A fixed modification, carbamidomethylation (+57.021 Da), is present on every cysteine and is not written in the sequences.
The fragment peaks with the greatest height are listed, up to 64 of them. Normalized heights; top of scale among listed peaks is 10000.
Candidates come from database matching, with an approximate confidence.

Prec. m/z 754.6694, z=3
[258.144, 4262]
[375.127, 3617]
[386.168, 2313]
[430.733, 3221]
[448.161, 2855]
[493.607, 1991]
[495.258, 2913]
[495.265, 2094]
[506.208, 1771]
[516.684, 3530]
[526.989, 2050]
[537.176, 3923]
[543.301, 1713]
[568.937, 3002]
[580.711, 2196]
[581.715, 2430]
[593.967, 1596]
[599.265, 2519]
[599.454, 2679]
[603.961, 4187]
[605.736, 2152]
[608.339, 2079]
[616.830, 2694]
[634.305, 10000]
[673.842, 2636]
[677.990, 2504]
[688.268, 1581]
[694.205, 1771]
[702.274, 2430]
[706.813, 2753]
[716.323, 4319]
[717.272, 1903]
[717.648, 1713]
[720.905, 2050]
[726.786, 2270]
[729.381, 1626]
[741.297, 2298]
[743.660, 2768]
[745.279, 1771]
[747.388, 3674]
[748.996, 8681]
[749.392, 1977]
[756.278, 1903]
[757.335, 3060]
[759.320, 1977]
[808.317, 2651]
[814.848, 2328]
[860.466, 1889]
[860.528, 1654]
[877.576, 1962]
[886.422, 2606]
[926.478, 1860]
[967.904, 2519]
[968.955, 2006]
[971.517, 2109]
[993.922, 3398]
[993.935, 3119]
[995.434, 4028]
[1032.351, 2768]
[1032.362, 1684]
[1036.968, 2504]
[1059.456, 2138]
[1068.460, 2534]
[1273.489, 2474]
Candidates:
#1 CKS[Phospho]FKWY[Phospho]LENVFPDLR, 45%
Fragment annotation: 430.733 -> y_7++, 495.258 -> y_8++, 580.711 -> b_7++, 729.381 -> y_6-NH3, 748.996 -> precursor-NH3+++, 757.335 -> y_11-H2O++, 808.317 -> b_11++, 860.466 -> y_7, 995.434 -> b_15-H3PO4++, 1273.489 -> b_8

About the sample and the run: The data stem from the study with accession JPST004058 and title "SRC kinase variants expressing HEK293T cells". Sample source (organism): Homo sapiens. Conditions of this sample: strain: HEK293T; material: cell lysate; extract: TiO2 phosphopeptide enrichment; genotype: GFP only (control). Digest: trypsin.